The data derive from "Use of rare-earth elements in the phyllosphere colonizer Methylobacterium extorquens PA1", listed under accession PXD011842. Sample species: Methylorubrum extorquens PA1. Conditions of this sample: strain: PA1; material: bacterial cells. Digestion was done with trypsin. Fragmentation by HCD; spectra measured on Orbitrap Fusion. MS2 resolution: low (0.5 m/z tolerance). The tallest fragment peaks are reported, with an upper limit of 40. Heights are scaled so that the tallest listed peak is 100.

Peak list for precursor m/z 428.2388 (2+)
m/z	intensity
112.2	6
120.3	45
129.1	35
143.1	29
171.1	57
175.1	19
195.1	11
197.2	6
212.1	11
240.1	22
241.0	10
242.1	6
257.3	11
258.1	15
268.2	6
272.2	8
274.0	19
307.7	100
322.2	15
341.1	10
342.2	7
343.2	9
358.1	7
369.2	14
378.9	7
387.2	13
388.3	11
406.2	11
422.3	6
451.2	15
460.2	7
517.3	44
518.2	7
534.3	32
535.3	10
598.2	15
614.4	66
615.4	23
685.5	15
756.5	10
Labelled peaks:
- y1 +R, 175.1
- y2 +V, 274.0
- y4 +GE, 460.2
- y5 +G, 517.3
- y6 +P, 614.4
- y6++, 307.7
- y7 +A, 685.5
- y7++, 343.2
- y8 +A, 756.5
- y8++, 378.9
- b2 +VA, 171.1
- a2, 143.1
- y5 13C, 518.2
- y6 13C, 615.4
Potential peptides:
1. VAAPGGEVR [0.99]
Precursor neutral mass: 854.463 Da
Order not fixed by the main ion series: G6-E7